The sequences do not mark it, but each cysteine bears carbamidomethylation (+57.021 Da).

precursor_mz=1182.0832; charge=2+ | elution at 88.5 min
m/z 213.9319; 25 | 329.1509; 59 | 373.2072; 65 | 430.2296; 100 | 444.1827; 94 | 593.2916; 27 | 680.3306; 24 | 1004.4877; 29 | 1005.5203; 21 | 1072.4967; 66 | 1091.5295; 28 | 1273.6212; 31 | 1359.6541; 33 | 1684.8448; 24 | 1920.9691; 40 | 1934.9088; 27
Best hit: RGDDWTILDTVSPNLSYGPEK
Posterior probability: 0.90
Other contenders: none in contention
Mods: none
Chemical formula: C104H159N27O36
Calculated monoisotopic mass: 2362.1441 Da
Matched intensity: 80%
Cleavages seen: 9 of 20
Protein match: Argininosuccinate synthase (argG, A0ACD4B6H0)
Fragment annotation: [(329.15, "b(3)"), (373.21, "y(3)"), (430.23, "y(4)"), (444.18, "b(4)"), (593.29, "y(5)"), (680.33, "y(6)"), (1004.49, "y(9)"), (1072.50, "b(9)"), (1091.53, "y(10)"), (1273.62, "y(12)-H2O"), (1359.65, "b(12)")]

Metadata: Sample from Microbacterium sp. Protease: trypsin. Measured on Q Exactive HF.